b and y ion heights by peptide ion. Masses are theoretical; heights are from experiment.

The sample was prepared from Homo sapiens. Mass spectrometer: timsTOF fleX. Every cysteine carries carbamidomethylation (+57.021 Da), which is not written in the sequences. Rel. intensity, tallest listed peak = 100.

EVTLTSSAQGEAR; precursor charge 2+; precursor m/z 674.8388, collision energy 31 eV
246.156	34	y2
330.166	42	b3
432.220	26	y4
443.250	34	b4
544.298	38	b5
560.279	61	y5
631.316	100	y6
631.330	26	b6
718.348	45	y7
718.362	31	b7
805.380	88	y8
906.428	71	y9
917.457	6	b9
1019.512	35	y10
1103.521	13	b11
1120.559	60	y11

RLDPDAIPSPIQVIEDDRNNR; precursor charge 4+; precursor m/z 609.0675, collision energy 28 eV
597.299	40	b5
668.336	80	b6
734.879	100	y12++
781.420	51	b7
826.921	45	y14++

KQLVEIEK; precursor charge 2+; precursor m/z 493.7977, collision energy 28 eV
257.161	2	b2
276.155	4	y2
370.245	9	b3
389.239	18	y3
469.313	8	b4
518.282	14	y4
598.356	19	b5
617.350	38	y5
711.440	29	b6
730.435	100	y6
840.483	33	b7
858.493	89	y7

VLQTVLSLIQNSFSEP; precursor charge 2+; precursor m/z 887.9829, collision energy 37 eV
245.113	87	y2
341.218	79	b3
541.334	82	b5
654.419	90	b6
741.451	76	b7
808.347	54	y7
854.535	63	b8
967.619	11	b9
1121.547	100	y10

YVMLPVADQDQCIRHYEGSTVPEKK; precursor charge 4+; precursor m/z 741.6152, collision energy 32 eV
263.139	45	b2
394.180	100	b3
501.303	48	y4
507.264	43	b4
569.293	81	y10++
604.316	66	b5
715.873	75	y12++
774.422	57	b7
845.408	36	b14++
845.473	47	y8
852.430	56	y14++
889.449	32	b8
916.460	45	y15++
973.973	19	y16++
974.515	31	y9
1038.002	74	y17++
1131.034	34	y19++
1132.017	43	b19++
1132.534	51	b10
1137.579	28	y10
1180.569	35	y20++
1229.095	49	y21++
1420.624	8	b12

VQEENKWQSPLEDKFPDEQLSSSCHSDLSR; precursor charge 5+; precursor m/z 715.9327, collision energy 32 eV
486.219	58	b4
490.262	9	y4
521.751	77	b8++
568.243	63	y10++
577.294	96	y5
688.815	100	y12++
714.353	53	y6
753.336	55	y13++
859.376	58	y15++
914.437	66	b7
1042.495	42	b8
1129.527	50	b9
1164.543	52	b19++
1226.580	9	b10

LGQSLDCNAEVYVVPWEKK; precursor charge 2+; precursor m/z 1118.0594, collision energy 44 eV
614.314	64	b6
687.382	100	y5
885.519	92	y7
888.388	49	b8
1048.583	27	y8
1088.468	91	b10
1187.536	26	b11

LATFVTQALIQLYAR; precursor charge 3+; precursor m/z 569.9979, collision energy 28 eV
409.219	34	y3
433.245	100	b4
522.303	51	y4
532.313	30	b5
633.361	52	b6
650.362	86	y5
711.909	78	y12++
761.419	38	b7
762.433	36	y13++
763.446	76	y6
832.456	39	b8
876.530	61	y7
945.540	77	b9
947.567	28	y8
1176.674	7	y10

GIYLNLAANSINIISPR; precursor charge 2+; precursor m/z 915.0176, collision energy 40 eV
334.176	66	b3
447.260	100	b4
561.303	16	b5
585.372	14	y5
674.387	36	b6
1013.574	7	y9
1084.611	6	y10
1155.648	14	y11
1382.775	11	y13
1495.859	8	y14